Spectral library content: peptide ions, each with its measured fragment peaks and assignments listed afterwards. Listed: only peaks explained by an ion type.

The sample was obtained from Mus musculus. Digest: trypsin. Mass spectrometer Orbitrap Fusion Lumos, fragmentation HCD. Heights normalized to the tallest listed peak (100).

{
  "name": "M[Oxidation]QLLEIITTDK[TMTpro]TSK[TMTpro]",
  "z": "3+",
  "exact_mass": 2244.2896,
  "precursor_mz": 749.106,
  "msms": {"212.103": [14, "b2-CH4SO+"], "227.176": [9, "internal LL"], "243.134": [15, "internal LE"], "259.075": [24, "b2-NH3+"], "276.102": [83, "b2+"], "305.215": [11, "whole tag"], "325.187": [28, "b3-CH4SO+"], "356.218": [16, "internal LLE"], "371.175": [8, "b3-H2O+"], "372.158": [8, "b3-NH3+"], "389.186": [100, "b3+"], "451.321": [19, "y1+"], "502.270": [12, "b4+"], "536.355": [28, "y4++"], "538.353": [19, "y2+"], "593.869": [12, "y5++"], "631.313": [13, "b5+"], "639.401": [20, "y3+"], "644.393": [19, "y6++"], "694.916": [51, "y7++"], "751.459": [44, "y8++"], "808.001": [28, "y9++"], "863.517": [10, "y10-H2O++"], "872.522": [22, "y10++"], "873.023": [31, "y10++ isotope"], "929.064": [18, "y11++"], "929.565": [25, "y11++ isotope"]}
}
Reliability: 0.99

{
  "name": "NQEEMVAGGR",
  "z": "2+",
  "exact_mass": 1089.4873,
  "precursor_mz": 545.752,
  "msms": {"115.050": [8, "internal GG"], "158.093": [8, "y1-NH3+"], "175.119": [16, "y1+"], "226.082": [36, "b2-NH3+"], "243.109": [28, "b2+"], "272.136": [7, "y3-NH3+"], "289.162": [21, "y3+"], "343.174": [11, "y4-NH3+"], "355.123": [9, "b3-NH3+"], "360.199": [60, "y4+"], "372.151": [14, "b3+"], "459.268": [49, "y5+"], "479.725": [18, "y9-H2O++"], "590.309": [56, "y6+"], "701.339": [12, "y7-H2O+"], "719.351": [79, "y7+"], "830.380": [15, "y8-H2O+"], "848.394": [100, "y8+"], "959.427": [9, "y9-NH3+"]}
}
Reliability: 0.99

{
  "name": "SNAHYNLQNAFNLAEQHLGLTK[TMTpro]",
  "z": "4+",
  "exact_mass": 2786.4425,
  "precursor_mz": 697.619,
  "msms": {"101.071": [10, "Q immonium"], "110.071": [19, "H immonium"], "120.081": [44, "F immonium"], "200.140": [9, "internal NL-CO"], "228.135": [8, "internal NL"], "251.151": [8, "internal HL"], "262.119": [13, "internal FN"], "382.184": [9, "a4+"], "400.688": [9, "b7++"], "410.178": [16, "b4+"], "451.320": [32, "y1+"], "466.204": [9, "internal AEQH"], "486.812": [18, "y6++"], "513.226": [14, "b9-NH3++"], "521.738": [12, "b9++"], "552.369": [48, "y2+"], "557.259": [23, "b10++"], "573.242": [17, "b5+"], "650.882": [25, "y9++"], "665.453": [17, "y3+"], "670.256": [8, "b6-NH3+"], "687.285": [38, "b6+"], "707.424": [20, "y10++"], "722.474": [100, "y4+"], "764.446": [26, "y11++"], "772.375": [9, "a7+"], "800.370": [32, "b7+"], "835.558": [47, "y5+"], "837.980": [17, "y12++"], "928.429": [25, "b8+"], "972.617": [22, "y6+"], "1042.473": [10, "b9+"], "1113.509": [16, "b10+"]}
}
Reliability: 0.99